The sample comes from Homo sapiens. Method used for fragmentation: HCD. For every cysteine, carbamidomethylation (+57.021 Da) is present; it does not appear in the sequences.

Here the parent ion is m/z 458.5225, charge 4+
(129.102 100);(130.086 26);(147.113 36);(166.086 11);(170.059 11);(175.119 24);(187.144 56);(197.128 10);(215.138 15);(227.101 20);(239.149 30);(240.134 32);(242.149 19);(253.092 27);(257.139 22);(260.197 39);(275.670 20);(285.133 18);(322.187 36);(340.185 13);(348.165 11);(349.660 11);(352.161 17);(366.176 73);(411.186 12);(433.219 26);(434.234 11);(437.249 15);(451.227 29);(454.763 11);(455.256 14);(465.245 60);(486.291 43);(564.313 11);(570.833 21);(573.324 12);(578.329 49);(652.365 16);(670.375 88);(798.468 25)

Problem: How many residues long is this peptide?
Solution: 16 residues.

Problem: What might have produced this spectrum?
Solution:
1) LDHVLLTLQKPSPELK, 99%

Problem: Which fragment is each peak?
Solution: 129.10 (y1-H2O); 130.09 (y1-NH3); 147.11 (y1); 187.14 (int. LT-CO); 197.13 (int. LT-H2O); 215.14 (int. LT); 227.10 (int. PE); 242.15 (int. LQ); 253.09 (int. DH); 260.20 (y2); 340.19 (int. PEL); 348.17 (b3-H2O); 352.16 (int. DHV); 366.18 (b3); 411.19 (int. PSPE); 437.25 (a4); 454.76 (y8-H2O++); 455.26 (y8-NH3++); 465.25 (b4); 486.29 (y4); 570.83 (y10++); 573.32 (y5); 578.33 (b5); 652.37 (y6-H2O); 670.38 (y6); 798.47 (y7)